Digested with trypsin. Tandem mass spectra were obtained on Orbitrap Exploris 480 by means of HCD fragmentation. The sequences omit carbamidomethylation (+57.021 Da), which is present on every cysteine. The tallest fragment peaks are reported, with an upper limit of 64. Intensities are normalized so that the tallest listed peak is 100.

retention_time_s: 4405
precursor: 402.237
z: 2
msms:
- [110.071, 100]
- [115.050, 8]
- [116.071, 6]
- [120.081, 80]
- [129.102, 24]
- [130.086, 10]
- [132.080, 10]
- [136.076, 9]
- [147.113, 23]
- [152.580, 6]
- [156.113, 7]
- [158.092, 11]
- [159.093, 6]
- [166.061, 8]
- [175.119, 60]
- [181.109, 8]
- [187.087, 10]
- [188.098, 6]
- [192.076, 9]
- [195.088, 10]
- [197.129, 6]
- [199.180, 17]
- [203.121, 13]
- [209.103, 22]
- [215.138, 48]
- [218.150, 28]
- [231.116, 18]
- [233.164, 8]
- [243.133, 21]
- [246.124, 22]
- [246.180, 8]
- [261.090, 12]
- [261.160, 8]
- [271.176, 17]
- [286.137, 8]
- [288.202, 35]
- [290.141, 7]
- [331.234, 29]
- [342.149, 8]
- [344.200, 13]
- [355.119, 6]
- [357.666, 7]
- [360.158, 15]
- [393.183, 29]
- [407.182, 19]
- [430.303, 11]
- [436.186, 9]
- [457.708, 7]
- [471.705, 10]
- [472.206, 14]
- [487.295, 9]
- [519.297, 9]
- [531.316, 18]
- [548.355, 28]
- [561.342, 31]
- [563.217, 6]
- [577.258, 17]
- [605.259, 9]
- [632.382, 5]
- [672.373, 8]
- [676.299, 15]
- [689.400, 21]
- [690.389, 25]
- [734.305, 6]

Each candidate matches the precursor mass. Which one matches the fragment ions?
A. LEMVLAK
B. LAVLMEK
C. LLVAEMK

(A)
How many b and y ions does each candidate match? 7 for A, 2 for B and 2 for C.

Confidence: confident, 99%
Assigned peaks: 215.14 [a2], 561.34 [y5], 331.23 [y3], 218.15 [y2], 690.39 [y6], 129.10 [y1-18], 147.11 [y1], 243.13 [b2], 360.16 [internal EMV], 344.20 [internal MVL], 430.30 [y4], 130.09 [y1-17], 342.15 [internal EMV-18], 672.37 [y6-18]